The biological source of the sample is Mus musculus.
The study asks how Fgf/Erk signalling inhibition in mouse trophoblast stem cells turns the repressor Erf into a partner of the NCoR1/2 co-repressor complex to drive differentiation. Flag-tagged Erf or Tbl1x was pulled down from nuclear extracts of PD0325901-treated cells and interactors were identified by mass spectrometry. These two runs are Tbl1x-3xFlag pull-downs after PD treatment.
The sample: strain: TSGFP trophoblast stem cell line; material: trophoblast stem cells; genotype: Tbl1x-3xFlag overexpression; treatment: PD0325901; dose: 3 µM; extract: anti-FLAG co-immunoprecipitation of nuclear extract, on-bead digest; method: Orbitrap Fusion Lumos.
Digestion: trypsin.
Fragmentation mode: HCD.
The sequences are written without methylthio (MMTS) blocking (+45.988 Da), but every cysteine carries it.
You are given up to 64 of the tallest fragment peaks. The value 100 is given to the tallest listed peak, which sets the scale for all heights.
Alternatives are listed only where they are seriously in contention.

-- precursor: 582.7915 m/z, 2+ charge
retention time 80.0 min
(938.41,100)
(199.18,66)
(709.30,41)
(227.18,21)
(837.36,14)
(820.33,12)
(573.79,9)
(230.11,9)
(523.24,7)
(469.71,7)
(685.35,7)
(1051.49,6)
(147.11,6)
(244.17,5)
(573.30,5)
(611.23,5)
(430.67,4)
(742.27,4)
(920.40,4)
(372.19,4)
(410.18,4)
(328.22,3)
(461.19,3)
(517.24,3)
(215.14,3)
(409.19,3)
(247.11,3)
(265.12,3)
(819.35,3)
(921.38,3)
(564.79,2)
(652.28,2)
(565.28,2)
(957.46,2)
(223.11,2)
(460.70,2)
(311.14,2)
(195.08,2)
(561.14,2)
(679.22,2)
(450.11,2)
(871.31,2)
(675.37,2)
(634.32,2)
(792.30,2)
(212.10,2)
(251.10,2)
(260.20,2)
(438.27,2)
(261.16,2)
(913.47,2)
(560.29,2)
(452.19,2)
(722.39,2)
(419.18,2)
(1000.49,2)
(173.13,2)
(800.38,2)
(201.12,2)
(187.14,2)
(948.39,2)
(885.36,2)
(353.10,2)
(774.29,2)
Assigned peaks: y1 (147.11), IT-CO internal (187.14), a2 (199.18), TQ-H2O internal (212.10), IT internal (215.14), b2 (227.18), TQ internal (230.11), y2 (260.20), b3 (328.22), y3 (409.19), y7-H2O 2+ (410.18), y7 2+ (419.18), b4-H2O (438.27), GENC internal (450.11), y8-H2O 2+ (460.70), y8-NH3 2+ (461.19), y8 2+ (469.71), y9-H2O 2+ (517.24), y4 (523.24), prec-H2O 2+ (573.79), y5 (652.28), y6 (709.30), y7-H2O (819.35), y7-NH3 (820.33), y7 (837.36), y8-H2O (920.40), y8-NH3 (921.38), y8 (938.41), y9 (1051.49)
Best match: LITQGENCIK - 99%
Error: +0.5 ppm | Explained intensity: 79% | Cleavages seen: 9 of 9 | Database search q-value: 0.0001 | Protein match: Complement C3 (C3, P01027) | Position in protein: 713-722 | Order not shown by the fragments: none